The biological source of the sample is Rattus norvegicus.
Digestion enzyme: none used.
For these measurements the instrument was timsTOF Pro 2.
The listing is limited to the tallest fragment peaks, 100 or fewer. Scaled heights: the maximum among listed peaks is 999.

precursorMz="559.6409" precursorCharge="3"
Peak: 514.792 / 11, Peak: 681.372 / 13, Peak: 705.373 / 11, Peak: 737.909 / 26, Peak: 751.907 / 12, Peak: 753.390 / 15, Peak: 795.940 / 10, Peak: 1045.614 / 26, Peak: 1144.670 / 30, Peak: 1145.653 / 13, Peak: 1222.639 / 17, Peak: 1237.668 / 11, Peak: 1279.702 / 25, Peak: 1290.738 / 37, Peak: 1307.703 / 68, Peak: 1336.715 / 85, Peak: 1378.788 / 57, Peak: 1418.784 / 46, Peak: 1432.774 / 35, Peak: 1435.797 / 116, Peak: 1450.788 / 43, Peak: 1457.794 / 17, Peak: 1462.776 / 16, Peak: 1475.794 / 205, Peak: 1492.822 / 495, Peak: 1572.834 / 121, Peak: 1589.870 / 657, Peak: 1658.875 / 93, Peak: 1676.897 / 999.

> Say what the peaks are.
prec = 1676.897, y15 = 1589.870, y14 = 1492.822, y14-NH3 = 1475.794, y15-NH3 = 1572.834, y13 = 1435.797, y12 = 1378.788, y13-NH3 = 1418.784, y11-NH3 = 1290.738, y10 = 1144.670, y14-H2O++ = 737.909, y9 = 1045.614, y12-NH3++ = 681.372, b15++ = 751.907, y9-NH3++ = 514.792

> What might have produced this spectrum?
SPGGAYVTRSSAVRLR (firm)

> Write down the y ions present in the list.
y9, y10, y12, y13, y14 and y15.

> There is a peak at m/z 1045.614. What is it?
For m/z 1045.614, the assignment is y9: the last 9 residues (TRSSAVRLR), charge 1+.